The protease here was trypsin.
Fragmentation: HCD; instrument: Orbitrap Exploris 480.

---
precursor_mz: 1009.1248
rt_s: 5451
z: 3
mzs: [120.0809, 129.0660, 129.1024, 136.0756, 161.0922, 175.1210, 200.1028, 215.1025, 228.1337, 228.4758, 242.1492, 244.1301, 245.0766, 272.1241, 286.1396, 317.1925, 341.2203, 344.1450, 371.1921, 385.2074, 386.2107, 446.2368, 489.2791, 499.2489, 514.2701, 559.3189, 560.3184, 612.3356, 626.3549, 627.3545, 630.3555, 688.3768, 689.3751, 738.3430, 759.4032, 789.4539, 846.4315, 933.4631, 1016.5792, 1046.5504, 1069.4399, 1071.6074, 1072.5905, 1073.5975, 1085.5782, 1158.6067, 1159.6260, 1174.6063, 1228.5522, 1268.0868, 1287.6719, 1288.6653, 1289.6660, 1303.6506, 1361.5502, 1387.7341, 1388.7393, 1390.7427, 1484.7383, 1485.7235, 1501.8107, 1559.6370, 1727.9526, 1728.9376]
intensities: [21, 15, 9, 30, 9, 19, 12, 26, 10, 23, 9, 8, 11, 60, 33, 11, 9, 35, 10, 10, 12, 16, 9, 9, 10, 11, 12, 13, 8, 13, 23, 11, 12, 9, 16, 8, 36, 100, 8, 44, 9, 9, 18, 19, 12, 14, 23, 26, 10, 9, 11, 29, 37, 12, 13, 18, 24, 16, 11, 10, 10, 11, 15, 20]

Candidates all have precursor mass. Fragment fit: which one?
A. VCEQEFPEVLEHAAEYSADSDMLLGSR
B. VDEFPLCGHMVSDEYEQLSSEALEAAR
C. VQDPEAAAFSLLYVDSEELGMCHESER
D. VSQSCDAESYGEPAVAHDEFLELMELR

Which one? B, VDEFPLCGHMVSDEYEQLSSEALEAAR. Looking at matched b and y ions, we get 1 for A, 16 for B, 2 for C and 1 for D.

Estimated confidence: firm, 99%
Peak labels: 120.0809 -> immonium F | 136.0756 -> immonium Y | 175.1210 -> y1 | 215.1025 -> b2 | 242.1492 -> int(QL) | 245.0766 -> int(DE) | 272.1241 -> int(EAA) | 317.1925 -> y3 | 344.1450 -> b3 | 371.1921 -> y7-H2O++ | 385.2074 -> int(ALEA) | 446.2368 -> y4 | 559.3189 -> y5 | 630.3555 -> y6 | 759.4032 -> y7 | 846.4315 -> y8 | 933.4631 -> y9 | 1046.5504 -> y10 | 1174.6063 -> y11 | 1228.5522 -> b11 | 1268.0868 -> y23++ | 1303.6506 -> y12 | 1559.6370 -> b14